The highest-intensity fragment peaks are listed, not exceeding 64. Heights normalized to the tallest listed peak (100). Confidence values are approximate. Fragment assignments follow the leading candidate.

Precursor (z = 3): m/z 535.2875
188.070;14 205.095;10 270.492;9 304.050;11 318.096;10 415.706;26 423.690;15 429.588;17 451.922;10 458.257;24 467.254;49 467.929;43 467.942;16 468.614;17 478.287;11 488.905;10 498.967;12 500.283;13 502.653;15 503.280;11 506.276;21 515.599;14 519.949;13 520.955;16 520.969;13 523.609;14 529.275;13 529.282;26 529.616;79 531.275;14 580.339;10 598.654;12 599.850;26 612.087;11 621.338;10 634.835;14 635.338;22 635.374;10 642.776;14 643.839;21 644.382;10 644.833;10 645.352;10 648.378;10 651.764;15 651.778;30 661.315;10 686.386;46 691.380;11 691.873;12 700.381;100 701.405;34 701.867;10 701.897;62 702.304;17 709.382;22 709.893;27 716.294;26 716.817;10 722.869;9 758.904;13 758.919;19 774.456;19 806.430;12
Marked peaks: 205.095 y1+ +W, 774.456 y6+, 701.405 y11++, 758.904 y12++ +D, 506.276 y12+++, 318.096 b3+ +SDD, 415.706 b7++, 643.839 b11++, 700.381 b12++ +L, 635.374 y10-NH3++, 634.835 b11-H2O++, 635.338 b11-NH3++, 691.380 b12-H2O++, 691.873 b12-NH3++, 529.282 precursor-H2O+++, 529.616 precursor-NH3+++
Peptide candidates:
1. SDDKLRDKAKELW, probability 99%
Precursor mass error: +2.6 ppm | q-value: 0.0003 | Protein: Troponin T, fast skeletal muscle (Tnnt3, Q9QZ47) | Organism: Mus musculus | Observed mass: 1602.841 Da | Order not shown by the fragments: K4-D7, K8-E11

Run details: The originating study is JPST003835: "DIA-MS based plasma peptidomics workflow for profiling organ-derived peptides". This one is from Mus musculus. Sample details: material: muscle; extract: endogenous peptide extract. No enzymatic digestion preceded the measurement of these peptides. The data come from timsTOF HT.